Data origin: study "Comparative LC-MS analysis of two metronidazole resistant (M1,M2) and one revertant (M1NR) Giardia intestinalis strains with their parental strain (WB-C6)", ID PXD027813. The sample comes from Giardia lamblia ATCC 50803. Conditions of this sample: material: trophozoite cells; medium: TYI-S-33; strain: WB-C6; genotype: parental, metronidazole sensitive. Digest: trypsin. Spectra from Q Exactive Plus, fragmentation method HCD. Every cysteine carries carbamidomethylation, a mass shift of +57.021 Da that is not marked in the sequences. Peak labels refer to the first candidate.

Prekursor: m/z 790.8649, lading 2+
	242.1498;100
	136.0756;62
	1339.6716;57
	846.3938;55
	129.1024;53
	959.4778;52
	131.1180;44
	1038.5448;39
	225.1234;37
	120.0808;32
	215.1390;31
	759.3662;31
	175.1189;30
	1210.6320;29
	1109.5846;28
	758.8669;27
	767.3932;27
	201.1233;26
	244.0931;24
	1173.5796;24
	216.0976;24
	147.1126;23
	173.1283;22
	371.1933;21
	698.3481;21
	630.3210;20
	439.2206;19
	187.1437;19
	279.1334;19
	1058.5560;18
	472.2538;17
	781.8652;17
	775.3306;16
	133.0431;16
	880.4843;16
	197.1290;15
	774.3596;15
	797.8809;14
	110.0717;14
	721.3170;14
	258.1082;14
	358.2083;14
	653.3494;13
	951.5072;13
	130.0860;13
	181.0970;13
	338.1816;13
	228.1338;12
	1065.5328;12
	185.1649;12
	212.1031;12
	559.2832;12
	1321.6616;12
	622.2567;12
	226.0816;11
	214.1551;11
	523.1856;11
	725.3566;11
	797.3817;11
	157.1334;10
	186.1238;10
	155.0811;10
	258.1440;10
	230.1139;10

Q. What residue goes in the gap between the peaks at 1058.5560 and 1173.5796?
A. Delta = 115.0236; match: aspartate (D) (residue mass 115.0269).

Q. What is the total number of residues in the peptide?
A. 14 residues.

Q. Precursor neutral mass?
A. It comes to 1579.715 Da, via (m/z − 1.00728) × 2.

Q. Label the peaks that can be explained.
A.
Imm-Y 136.0756
y1 175.1189
b2-CH4SO 181.0970
y4 472.2538
b4 523.1856
y5 559.2832
b5 622.2567
y6 630.3210
precursor-CH4SO(2+) 758.8669
y7 759.3662
precursor-H2O(2+) 781.8652
y8 846.3938
y9 959.4778
y10 1058.5560
y11 1173.5796

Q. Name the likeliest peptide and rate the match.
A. M(+15.99)PYDVLSEASPAER
Assignment confidence: 95%
Not ruled out: none found

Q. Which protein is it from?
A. Arginine deiminase (GL50803_00112103, E2RU36, Giardia intestinalis), residues 76 to 89.

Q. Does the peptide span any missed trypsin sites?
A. Zero missed sites.

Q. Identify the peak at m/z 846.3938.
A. The annotation at m/z 846.3938 is y8, which stands for the last 8 residues (SEASPAER), charge 1+.